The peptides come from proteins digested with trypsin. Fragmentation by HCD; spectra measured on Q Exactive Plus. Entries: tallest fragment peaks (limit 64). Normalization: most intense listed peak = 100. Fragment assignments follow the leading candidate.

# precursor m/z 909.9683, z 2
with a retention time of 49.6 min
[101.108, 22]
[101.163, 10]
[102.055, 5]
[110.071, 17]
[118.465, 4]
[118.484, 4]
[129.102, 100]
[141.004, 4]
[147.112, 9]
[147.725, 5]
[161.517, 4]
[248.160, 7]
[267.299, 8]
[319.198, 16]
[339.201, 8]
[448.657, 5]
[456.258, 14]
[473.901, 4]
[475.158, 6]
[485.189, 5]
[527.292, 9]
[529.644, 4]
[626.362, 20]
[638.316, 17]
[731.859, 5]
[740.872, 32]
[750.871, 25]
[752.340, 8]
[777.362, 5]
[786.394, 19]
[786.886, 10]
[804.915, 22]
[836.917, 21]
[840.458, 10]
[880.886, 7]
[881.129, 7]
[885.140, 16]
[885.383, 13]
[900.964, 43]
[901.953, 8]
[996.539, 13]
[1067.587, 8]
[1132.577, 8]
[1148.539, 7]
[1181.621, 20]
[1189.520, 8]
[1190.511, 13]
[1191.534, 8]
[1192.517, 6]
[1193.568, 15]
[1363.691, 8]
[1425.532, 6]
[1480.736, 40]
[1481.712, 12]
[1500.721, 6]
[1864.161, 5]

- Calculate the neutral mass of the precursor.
  1817.922 Da, where the mass equals 2 times (m/z − 1.00728).

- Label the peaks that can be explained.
  y1 +K at 147.112, y2 +T at 248.160, y3 +A at 319.198, y4 +H at 456.258, y5 +A at 527.292, y6 +V at 626.362, y8 +VD at 840.458, y10 +GV at 996.539, y11 +A at 1067.587, y12 +N at 1181.621, y15 +PSD at 1480.736, y15++ at 740.872, y16++ +K at 804.915, b3 +[Gln->pyro-Glu]-QVK at 339.201, b6 +PSD at 638.316, b12 at 1193.568, b14 +VA at 1363.691, b15 +H at 1500.721, b15++ at 750.871, b16++ +A at 786.394, b17++ +T at 836.917, y1-H2O at 129.102, y15-H2O++ at 731.859, parent-H2O++ at 900.964, imm(K) at 101.108, imm(H) at 110.071

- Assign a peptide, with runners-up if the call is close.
  [Gln->pyro-Glu]-QVKPSDNAGVVDVAHATK - 0.99

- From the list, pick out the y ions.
  y1, y2, y3, y4, y5, y6, y8, y10, y11, y12, y15 and y16.

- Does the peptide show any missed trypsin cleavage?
  Zero.

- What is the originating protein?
  Uncharacterized protein (AXG93_399s1250, A0A176WL04), residues 1311 to 1328.